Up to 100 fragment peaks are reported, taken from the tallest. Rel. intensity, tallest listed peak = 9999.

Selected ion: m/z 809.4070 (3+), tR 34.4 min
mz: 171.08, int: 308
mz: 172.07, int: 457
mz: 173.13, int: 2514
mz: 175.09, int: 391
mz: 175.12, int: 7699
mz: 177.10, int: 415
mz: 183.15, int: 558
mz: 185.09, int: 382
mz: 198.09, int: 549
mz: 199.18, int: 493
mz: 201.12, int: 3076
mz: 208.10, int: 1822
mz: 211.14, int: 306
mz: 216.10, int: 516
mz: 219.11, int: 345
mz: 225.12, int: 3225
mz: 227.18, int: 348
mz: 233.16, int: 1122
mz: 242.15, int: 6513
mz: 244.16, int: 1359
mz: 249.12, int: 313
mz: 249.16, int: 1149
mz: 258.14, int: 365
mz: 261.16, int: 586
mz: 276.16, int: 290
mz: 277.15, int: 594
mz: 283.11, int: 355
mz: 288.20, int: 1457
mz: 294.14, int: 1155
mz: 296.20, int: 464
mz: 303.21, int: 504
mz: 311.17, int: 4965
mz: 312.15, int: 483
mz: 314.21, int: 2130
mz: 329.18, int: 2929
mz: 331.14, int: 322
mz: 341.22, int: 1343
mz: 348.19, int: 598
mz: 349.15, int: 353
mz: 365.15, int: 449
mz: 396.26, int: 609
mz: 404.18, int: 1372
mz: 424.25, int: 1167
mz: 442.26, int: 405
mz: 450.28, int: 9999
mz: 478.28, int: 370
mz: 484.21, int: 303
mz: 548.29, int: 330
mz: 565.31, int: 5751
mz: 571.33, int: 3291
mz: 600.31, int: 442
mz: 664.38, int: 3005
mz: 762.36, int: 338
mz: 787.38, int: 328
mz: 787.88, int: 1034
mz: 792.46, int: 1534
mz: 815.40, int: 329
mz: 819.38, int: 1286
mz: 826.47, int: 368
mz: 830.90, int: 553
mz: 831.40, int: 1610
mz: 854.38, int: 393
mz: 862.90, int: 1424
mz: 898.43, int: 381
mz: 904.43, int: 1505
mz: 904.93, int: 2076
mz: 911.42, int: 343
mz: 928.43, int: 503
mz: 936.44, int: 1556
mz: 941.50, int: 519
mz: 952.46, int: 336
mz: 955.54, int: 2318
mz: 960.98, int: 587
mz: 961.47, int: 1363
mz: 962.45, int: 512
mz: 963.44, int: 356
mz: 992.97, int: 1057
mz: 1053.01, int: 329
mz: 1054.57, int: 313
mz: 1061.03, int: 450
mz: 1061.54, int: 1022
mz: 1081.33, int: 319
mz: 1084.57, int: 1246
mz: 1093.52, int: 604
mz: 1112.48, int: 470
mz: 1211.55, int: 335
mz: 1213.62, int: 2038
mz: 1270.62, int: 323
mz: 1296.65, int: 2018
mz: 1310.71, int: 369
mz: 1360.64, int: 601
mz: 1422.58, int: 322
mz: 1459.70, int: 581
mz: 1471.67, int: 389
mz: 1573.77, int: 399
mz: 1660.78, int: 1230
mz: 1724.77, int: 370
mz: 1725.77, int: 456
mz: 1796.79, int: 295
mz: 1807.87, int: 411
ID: LQSILFSNYM[Oxidation]EEYKVDFKR [very strong, 99%]
Explained intensity: 70%
Bonds covered: 16 of 18
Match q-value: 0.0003
Species: Saccharomyces cerevisiae
Fragment ions:
* 450.28 = y3
* 175.12 = y1
* 242.15 = b2
* 565.31 = y4
* 311.17 = b3-18
* 225.12 = b2-17
* 201.12 = int SI
* 664.38 = y5
* 329.18 = b3
* 173.13 = int SI-28
* 955.54 = y7
* 314.21 = int SIL
* 904.93 = y14-64^2+ isotope
* 1213.62 = y9
* 1296.65 = y10-64
* 936.44 = y14^2+
* 904.43 = y14-64^2+
* 862.90 = y13^2+
* 819.38 = y12^2+
* 1084.57 = y8
* 1660.78 = y13-64
* 424.25 = b4-18
* 233.16 = int LF-28
* 992.97 = y15^2+
* 1360.64 = y10
* 348.19 = int LFS
* 960.98 = y15-64^2+
* 261.16 = int LF
* 830.90 = y13-64^2+
* 198.09 = int QS-18
* 216.10 = int QS
* 303.21 = y2
* 199.18 = int IL-28
* 312.15 = b3-17
* 296.20 = int SIL-18
* 1725.77 = y13 isotope
* 365.15 = int SNY
* 1807.87 = y14-64
* 442.26 = b4
* 854.38 = y13-17^2+
* 1471.67 = b12
* 478.28 = y7^2+
* 1724.77 = y13
* 349.15 = int FSN
* 227.18 = int IL
* 762.36 = y11^2+
* 548.29 = y4-17
* 331.14 = int FSN-18

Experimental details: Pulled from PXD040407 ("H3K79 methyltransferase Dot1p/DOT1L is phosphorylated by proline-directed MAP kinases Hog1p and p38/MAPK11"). Source species: Saccharomyces cerevisiae. The digestion used trypsin. Instrument of acquisition: Q Exactive HF.